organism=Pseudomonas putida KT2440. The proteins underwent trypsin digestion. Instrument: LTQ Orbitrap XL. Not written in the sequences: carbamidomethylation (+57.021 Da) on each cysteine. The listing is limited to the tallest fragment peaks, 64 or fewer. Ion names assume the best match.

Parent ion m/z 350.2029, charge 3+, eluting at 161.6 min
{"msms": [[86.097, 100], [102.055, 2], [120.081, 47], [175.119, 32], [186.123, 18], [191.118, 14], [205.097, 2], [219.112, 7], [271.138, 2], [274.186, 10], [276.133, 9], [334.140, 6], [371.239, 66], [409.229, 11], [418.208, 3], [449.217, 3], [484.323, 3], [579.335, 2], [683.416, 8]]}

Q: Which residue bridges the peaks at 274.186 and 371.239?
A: The residue mass of proline (P) is 97.053, which matches the gap of 97.053.

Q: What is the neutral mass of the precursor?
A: 1047.587 Da, where the mass equals 3 times (m/z − 1.00728).

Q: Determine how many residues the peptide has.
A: Number of residues: 10.

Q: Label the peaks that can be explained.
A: {"y1": 175.119, "y2": 274.186, "y3": 371.239, "y3++": 186.123, "y4": 484.323, "y7": 683.416, "b2": 219.112, "a2": 191.118, "internal-FG": 205.097, "internal-FGA": 276.133, "Imm-L/I": 86.097, "Imm-F": 120.081}

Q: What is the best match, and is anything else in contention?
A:
- AFFGAALPVR, 99%

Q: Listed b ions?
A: b2.

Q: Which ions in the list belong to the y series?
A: y1, y2, y3, y4 and y7.

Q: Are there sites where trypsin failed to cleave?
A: None.

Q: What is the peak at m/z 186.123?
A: That peak, m/z 186.123, is y3++: the last 3 residues (PVR), charge 2+.